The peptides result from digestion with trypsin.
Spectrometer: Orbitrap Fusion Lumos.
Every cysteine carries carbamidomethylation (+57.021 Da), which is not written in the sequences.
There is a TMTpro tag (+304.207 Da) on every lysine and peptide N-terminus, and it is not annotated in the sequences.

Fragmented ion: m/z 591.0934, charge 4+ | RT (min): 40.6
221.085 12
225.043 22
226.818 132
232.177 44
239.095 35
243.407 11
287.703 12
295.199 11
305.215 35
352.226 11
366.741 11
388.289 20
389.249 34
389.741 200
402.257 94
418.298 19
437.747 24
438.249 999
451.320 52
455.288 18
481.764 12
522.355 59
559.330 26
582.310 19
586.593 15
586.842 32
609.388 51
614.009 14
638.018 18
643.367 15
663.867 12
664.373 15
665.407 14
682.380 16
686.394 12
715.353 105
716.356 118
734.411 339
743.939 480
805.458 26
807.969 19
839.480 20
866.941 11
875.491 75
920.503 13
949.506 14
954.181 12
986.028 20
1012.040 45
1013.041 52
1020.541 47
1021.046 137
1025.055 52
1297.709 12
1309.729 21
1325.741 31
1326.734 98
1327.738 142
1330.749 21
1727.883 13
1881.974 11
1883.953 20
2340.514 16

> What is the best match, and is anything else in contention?
1. LREGN(+0.98)SAGKETSAK | confident

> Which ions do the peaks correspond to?
287.703 (b2^2+) | 305.215 (whole tag) | 352.226 (b3^2+) | 418.298 (b1) | 438.249 (b5^2+) | 451.320 (y1) | 481.764 (b6^2+) | 522.355 (y2) | 586.593 (precursor-18^4+) | 586.842 (precursor-17^4+) | 609.388 (y3) | 614.009 (b12^3+) | 743.939 (y9^2+) | 839.480 (y5) | 875.491 (b5) | 920.503 (b12^2+)

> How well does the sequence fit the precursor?
That is an error of -1.5 ppm, since the calculated m/z is 591.0943.